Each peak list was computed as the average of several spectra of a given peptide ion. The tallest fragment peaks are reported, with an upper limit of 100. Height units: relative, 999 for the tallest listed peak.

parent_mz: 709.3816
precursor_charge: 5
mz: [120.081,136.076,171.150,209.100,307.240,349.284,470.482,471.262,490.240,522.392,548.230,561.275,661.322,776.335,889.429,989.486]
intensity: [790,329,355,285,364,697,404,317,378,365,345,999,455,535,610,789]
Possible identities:
1. DQLHPVPAMLLGALNLTPIEVAQAFQTIASGGNR (confidence 60%)
Peak identities: 120.081 (imm(F)); 490.240 (y5); 561.275 (y6); 989.486 (b9)

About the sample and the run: Sampled organism(s): Escherichia coli. Dissociation method: HCD.